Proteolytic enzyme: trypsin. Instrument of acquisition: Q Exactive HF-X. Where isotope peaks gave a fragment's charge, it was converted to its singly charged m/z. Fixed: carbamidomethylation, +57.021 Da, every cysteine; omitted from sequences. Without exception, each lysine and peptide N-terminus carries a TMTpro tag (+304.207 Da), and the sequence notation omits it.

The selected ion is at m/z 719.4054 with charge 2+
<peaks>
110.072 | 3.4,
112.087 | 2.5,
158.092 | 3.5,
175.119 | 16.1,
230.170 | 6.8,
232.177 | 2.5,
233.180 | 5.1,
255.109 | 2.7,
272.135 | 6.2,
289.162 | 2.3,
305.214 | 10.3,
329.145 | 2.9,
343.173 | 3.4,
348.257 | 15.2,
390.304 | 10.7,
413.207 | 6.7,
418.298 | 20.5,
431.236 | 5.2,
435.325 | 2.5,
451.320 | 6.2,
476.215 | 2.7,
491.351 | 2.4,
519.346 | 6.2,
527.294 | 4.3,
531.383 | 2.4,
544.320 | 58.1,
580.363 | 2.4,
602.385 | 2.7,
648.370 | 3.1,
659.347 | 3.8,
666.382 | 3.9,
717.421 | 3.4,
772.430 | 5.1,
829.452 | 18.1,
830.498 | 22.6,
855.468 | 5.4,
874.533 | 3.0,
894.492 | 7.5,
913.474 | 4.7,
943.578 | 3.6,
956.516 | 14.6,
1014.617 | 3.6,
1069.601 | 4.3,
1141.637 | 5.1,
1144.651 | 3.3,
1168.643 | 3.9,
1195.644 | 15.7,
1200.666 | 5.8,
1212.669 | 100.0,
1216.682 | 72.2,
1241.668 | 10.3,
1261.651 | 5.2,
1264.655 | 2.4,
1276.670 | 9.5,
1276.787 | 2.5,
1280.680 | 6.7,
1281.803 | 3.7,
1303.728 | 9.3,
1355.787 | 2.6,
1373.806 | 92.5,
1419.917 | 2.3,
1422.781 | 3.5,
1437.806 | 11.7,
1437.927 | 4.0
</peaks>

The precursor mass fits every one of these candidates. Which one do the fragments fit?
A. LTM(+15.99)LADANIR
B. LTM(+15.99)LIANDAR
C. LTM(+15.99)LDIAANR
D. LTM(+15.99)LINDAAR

C. Tally of matched b and y ions: 6 for A, 6 for B, 10 for C and 6 for D.

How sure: 99%
Peak identities: Imm-R-NH3 112.087, y1-NH3 158.092, y1 175.119, y2-NH3 272.135, y2 289.162, intact tag 305.214, y3-NH3 343.173, a1 390.304, b1 418.298, y4 431.236, a2 491.351, b2 519.346, y5-NH3 527.294, y5 544.320, b3-CH4SO 602.385, b3-H2O 648.370, y6 659.347, b3 666.382, y7 772.430, b5-CH4SO 830.498, y8-CH4SO 855.468, b5 894.492, b6-CH4SO 943.578, y9-CH4SO 956.516, b7-CH4SO 1014.617, precursor 1437.806